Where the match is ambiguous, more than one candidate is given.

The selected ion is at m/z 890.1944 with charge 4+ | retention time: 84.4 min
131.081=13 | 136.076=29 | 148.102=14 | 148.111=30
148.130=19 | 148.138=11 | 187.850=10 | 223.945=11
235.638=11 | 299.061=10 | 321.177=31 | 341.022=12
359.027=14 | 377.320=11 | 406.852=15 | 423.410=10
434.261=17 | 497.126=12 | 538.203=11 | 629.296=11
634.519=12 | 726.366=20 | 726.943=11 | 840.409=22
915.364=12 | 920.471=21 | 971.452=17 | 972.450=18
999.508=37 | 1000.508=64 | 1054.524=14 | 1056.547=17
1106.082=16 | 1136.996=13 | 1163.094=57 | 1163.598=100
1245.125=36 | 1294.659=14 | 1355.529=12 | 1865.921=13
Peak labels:
  321.177 y3
  434.261 y4
  726.366 y6
  840.409 y7
  971.452 y8
  999.508 b17^2
  1163.094 b20^2
  131.081 a2
  136.076 Imm-Y
  972.450 y8 M+1
  1163.598 b20^2 M+1
Rank 1: SAQINNIRPEFDREIVDIVDYVMNYEISSK (0.60)
Neutral mass: 3556.748 Da

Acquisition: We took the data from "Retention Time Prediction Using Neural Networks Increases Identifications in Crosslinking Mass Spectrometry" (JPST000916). The sample was taken from Escherichia coli. The study develops a neural network (xiRT) to predict chromatographic retention times of crosslinked peptides and uses them to rescore crosslink identifications. Data come from a DSS-crosslinked E. coli lysate separated by SEC, SCX, hSAX and reversed-phase chromatography, and from a crosslinked Fanconi anaemia monoubiquitin ligase complex separated by SCX and reversed phase. Peptides were produced with trypsin as the protease. Instrument of acquisition: Q Exactive.